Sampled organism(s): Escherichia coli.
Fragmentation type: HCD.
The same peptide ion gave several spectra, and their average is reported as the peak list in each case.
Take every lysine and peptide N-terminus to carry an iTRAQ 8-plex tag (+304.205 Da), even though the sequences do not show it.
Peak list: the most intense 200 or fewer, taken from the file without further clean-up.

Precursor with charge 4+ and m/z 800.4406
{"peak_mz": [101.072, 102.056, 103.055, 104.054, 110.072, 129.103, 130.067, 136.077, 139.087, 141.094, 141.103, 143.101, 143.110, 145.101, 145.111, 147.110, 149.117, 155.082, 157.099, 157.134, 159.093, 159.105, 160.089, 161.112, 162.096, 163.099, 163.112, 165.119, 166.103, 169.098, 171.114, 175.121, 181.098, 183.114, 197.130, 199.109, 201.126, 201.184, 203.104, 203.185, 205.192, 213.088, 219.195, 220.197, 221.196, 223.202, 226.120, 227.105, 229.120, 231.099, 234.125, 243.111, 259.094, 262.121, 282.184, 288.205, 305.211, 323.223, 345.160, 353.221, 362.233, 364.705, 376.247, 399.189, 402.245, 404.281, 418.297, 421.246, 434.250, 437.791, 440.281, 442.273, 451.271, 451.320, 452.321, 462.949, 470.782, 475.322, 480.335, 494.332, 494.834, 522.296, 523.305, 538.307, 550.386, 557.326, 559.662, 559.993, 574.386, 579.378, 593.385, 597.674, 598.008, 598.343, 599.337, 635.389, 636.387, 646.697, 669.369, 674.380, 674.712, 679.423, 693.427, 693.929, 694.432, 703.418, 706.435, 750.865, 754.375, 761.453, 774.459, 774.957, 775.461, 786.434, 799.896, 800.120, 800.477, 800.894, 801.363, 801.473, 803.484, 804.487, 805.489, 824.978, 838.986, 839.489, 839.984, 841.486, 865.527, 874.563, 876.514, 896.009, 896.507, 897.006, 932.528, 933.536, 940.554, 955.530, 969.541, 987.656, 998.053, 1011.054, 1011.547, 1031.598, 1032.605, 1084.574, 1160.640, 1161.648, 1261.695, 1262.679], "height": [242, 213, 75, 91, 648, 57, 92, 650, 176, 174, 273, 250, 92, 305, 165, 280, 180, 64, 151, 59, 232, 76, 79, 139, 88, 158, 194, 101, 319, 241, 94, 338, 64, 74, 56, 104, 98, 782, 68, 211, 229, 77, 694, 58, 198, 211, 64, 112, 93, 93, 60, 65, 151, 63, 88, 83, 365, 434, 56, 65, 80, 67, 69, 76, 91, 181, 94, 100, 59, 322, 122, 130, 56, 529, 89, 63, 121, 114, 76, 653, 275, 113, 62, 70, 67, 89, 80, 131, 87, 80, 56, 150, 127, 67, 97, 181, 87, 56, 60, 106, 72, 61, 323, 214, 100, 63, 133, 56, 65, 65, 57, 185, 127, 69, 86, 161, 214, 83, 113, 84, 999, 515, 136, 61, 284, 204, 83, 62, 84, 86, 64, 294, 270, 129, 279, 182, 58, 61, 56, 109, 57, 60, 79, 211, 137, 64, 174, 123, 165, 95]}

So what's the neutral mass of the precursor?
3197.733 Da; that is (m/z − 1.00728) times 4.

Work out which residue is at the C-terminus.
R, that is, arginine.

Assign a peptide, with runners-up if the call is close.
1. HKIPTAEYQNFTEVEPALAYLR, 0.99

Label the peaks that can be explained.
175.121 -> y1 | 288.205 -> y2 | 451.271 -> y3 | 522.296 -> y4 | 635.389 -> y5 | 706.435 -> y6 | 803.484 -> y7 | 402.245 -> y7^2+ | 932.528 -> y8 | 1031.598 -> y9 | 1160.640 -> y10 | 1261.695 -> y11 | 442.273 -> b1 | 874.563 -> b2 | 437.791 -> b2^2+ | 987.656 -> b3 | 494.332 -> b3^2+ | 593.385 -> b5^2+ | 693.427 -> b7^2+ | 774.957 -> b8^2+ | 838.986 -> b9^2+ | 559.662 -> b9^3+ | 896.009 -> b10^2+ | 597.674 -> b10^3+ | 969.541 -> b11^2+ | 646.697 -> b11^3+ | 1084.574 -> b13^2+ | 434.250 -> y3-NH3 | 1011.054 -> b12-H2O^2+ | 282.184 -> int PAL | 353.221 -> int PALA | 399.189 -> int PTAE | 101.072 -> imm Q | 102.056 -> imm E | 110.072 -> imm H | 136.077 -> imm Y | 305.211 -> whole tag | 494.834 -> b3^2+ 13C | 523.305 -> y4 13C | 559.993 -> b9^3+ 13C | 598.008 -> b10^3+ 13C | 598.343 -> b10^3+ 13C2 | 636.387 -> y5 13C | 693.929 -> b7^2+ 13C | 694.432 -> b7^2+ 13C2 | 775.461 -> b8^2+ 13C | 804.487 -> y7 13C | 805.489 -> y7 13C2 | 839.489 -> b9^2+ 13C | 839.984 -> b9^2+ 13C2 | 896.507 -> b10^2+ 13C | 897.006 -> b10^2+ 13C2 | 933.536 -> y8 13C | 1011.547 -> b12-H2O^2+ 13C | 1032.605 -> y9 13C | 1161.648 -> y10 13C | 1262.679 -> y11 13C

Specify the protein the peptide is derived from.
Phosphoribosylamine--glycine ligase (purD, P15640), residues 115 to 136.

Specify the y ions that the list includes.
y1, y2, y3, y4, y5, y6, y7, y8, y9, y10 and y11.

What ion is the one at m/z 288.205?
The annotation at m/z 288.205 is y2, which stands for the last 2 residues (LR), charge 1+.